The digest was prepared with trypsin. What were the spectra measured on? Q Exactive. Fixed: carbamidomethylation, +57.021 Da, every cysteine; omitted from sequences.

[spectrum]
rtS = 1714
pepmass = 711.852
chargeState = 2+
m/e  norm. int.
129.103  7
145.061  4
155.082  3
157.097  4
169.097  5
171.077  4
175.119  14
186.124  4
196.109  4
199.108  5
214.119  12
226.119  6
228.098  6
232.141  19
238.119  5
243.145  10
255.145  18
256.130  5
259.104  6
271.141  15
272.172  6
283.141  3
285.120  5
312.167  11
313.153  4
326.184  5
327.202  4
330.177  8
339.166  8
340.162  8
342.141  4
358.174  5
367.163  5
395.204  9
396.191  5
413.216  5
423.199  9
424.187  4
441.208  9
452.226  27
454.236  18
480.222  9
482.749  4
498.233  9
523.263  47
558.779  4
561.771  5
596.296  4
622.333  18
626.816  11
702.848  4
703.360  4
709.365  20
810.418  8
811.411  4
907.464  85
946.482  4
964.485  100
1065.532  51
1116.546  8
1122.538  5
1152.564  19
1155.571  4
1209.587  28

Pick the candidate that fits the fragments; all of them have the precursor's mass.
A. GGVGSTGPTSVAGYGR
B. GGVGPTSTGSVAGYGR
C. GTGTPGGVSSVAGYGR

Answer: A (GGVGSTGPTSVAGYGR). Totals of matched b and y ions: 18 for A, 11 for B and 7 for C.

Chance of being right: 0.99
Fragment ions: y10 = 964.485, y9 = 907.464, y11 = 1065.532, y5 = 523.263, y13 = 1209.587, y4 = 452.226, y7 = 709.365, y12 = 1152.564, y2 = 232.141, y9^2 = 454.236, y6 = 622.333, b4 = 271.141, y1 = 175.119, b3 = 214.119, a4 = 243.145, y3 = 395.204, b7-H2O = 498.233, b6-H2O = 441.208, a5 = 330.177, y8 = 810.418, b5-H2O = 340.162, GV-CO internal = 129.103, TGP-H2O internal = 238.119, b5 = 358.174, TGP internal = 256.130, PT internal = 199.108, y13-H2O^2 = 596.296, y10-H2O = 946.482, y10^2 = 482.749, prec-H2O^2 = 702.848, GV internal = 157.097, a3 = 186.124, GS internal = 145.061, b3-H2O = 196.109, GP internal = 155.082